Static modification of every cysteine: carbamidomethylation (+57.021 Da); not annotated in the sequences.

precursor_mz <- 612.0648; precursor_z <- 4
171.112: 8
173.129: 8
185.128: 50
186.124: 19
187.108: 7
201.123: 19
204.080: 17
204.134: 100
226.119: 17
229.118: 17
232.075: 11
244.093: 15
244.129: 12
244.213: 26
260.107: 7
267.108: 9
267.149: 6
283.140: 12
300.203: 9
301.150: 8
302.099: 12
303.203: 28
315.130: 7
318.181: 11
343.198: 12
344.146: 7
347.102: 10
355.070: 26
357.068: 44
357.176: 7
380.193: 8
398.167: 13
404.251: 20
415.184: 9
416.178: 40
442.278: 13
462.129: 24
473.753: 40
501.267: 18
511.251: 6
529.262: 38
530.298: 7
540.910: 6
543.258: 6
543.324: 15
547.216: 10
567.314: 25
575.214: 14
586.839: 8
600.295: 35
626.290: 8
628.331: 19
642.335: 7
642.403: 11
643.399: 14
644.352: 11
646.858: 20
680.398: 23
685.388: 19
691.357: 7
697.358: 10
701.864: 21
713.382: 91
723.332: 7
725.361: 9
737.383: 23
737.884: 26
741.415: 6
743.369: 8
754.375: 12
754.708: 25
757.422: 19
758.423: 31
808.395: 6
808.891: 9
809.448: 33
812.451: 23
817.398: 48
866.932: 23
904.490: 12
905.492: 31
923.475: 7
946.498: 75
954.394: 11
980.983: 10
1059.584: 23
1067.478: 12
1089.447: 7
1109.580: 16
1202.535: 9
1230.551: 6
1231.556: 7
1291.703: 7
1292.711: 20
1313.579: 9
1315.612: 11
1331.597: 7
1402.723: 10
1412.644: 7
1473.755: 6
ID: ALGDKDIVCADDLIHEIYTVGK
Probability: 99%
Modifications: only the fixed ones; Formula: C107H173N27O36S; Calculated mass: 2444.2257 Da; Explained intensity: 62%; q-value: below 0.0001; Protein match: 60S ribosomal protein L7, putative (EHI_025830, C4M938); Protein positions: 160-181; Organism: Entamoeba histolytica; Residues whose order the peaks leave open: A1-L2, G3-D4, G21-K22
Interpreted peaks: 204.134: y2 | 303.203: y3 | 404.251: y4 | 567.314: y5 | 680.398: y6 | 809.448: y7 | 946.498: y8 | 473.753: y8++ | 1059.584: y9 | 530.298: y9++ | 586.839: y10++ | 644.352: y11++ | 1402.723: y12 | 701.864: y12++ | 1473.755: y13 | 737.383: y13++ | 817.398: y14++ | 866.932: y15++ | 923.475: y16++ | 980.983: y17++ | 754.375: y20+++ | 185.128: b2 | 357.176: b4 | 600.295: b6 | 713.382: b7 | 812.451: b8 | 186.124: y2-H2O | 187.108: y2-NH3 | 808.395: y14-H2O++ | 808.891: y14-NH3++ | 685.388: a7 | 171.112: internal LG | 173.129: internal TV-CO | 201.123: internal TV | 204.080: internal CA-CO | 229.118: internal DI | 232.075: internal CA | 244.129: internal DK | 260.107: internal VC | 267.108: internal HE | 301.150: internal GDK | 302.099: internal ADD | 344.146: internal DDL | 347.102: internal CAD | 380.193: internal IHE | 415.184: internal ADDL | 416.178: internal GDKD | 462.129: internal CADD | 543.258: internal HEIY | 737.884: y13++ 13C | 754.708: y20+++ 13C

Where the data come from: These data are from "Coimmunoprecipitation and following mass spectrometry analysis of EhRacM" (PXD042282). Origin (species): Entamoeba histolytica HM-1:IMSS. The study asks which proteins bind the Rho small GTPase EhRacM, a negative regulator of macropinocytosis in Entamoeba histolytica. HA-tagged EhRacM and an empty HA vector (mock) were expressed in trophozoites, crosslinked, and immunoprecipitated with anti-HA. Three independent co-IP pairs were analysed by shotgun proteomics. Conditions of this sample: strain: HM-1:IMSS; material: trophozoites; genotype: empty vector (pEhEx-HA mock); treatment: DSP crosslinking; medium: BIS medium; extract: anti-HA co-immunoprecipitation eluate. Enzymatic digestion was performed using trypsin. Note that the instrument was Orbitrap Fusion Lumos.